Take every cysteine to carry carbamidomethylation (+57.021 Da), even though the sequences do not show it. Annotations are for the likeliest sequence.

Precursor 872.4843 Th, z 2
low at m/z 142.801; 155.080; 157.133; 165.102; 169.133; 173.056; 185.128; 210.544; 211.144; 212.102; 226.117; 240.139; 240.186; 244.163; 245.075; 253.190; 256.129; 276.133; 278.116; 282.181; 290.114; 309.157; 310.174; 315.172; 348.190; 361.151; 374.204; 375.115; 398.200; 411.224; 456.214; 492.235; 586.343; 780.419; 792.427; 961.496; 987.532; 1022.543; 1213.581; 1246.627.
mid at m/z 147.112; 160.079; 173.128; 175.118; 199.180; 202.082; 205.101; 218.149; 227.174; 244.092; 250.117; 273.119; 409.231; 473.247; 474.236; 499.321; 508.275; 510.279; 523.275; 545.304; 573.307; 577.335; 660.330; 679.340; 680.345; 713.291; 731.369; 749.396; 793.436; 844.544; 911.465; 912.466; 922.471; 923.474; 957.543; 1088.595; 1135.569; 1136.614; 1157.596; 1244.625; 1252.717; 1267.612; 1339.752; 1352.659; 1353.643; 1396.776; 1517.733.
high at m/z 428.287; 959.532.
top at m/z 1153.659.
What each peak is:
y1: 175.118
y3: 409.231
y4: 523.275
y5: 660.330
y6: 731.369
y8: 957.543
y10: 1153.659
y10++: 577.335
y11: 1252.717
y12: 1339.752
y13: 1396.776
y14++: 780.419
b2: 185.128
b3: 348.190
b5: 492.235
y10-NH3: 1136.614
b5-H2O: 474.236
b6-H2O: 573.307
a2: 157.133
Interpretation: ALYGSVPVLLAHNPHR
Confidence in the match: very high
Mods: none
Elemental formula: C80H126N24O20
Calculated mass: 1742.9580 Da
Precursor mass error: -2.3 ppm
Intensity explained: 32%
Bond coverage: 11 of 15
Source protein: Neutral alpha-glucosidase AB (GANAB, Q14697)
Protein positions: 294-309
Measured neutral mass: 1742.954 Da
Specificity: one end was not made by the enzyme

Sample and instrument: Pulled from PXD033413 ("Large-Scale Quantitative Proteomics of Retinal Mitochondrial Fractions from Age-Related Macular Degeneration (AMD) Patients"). The sample was taken from Homo sapiens. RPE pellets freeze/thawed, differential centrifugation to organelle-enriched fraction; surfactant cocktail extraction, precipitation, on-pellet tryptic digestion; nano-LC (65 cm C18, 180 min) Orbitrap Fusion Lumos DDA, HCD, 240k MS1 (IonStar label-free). The sample was digested using trypsin. Run on Orbitrap Fusion Lumos.